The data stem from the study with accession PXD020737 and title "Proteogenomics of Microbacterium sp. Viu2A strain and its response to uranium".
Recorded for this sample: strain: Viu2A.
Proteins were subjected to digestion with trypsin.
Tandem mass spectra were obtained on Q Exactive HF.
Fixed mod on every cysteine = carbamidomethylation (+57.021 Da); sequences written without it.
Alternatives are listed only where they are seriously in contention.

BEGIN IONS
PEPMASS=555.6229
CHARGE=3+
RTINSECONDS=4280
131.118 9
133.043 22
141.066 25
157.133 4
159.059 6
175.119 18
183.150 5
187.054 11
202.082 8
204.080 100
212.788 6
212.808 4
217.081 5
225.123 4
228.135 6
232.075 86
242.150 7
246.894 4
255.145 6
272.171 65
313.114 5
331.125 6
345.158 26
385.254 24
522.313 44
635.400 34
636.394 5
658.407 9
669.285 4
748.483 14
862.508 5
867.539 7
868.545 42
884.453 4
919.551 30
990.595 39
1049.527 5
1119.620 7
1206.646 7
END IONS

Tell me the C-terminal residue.
The residue is arginine (R).

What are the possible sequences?
CAINSEAGNILHIPR
Match confidence: 99%
Next best: n/a

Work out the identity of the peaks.
y1 at 175.119, y2 at 272.171, y3 at 385.254, y4 at 522.313, y5 at 635.400, y6 at 748.483, y8 at 919.551, y9 at 990.595, y10 at 1119.620, y11 at 1206.646, b2 at 232.075, b3 at 345.158, y2-17 at 255.145, a1 at 133.043, a2 at 204.080, internal NS at 202.082, internal SE at 217.081, internal IN at 228.135, internal NSE-18 at 313.114, internal NSE at 331.125

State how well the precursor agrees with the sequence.
Compared with the calculated m/z (555.6228), the error amounts to +0.3 ppm.

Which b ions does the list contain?
b2 and b3.

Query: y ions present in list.
y1, y2, y3, y4, y5, y6, y8, y9, y10 and y11.

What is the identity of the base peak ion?
Ion a2 is the peak at m/z 204.080: the first 2 residues (CA), charge 1+, minus CO.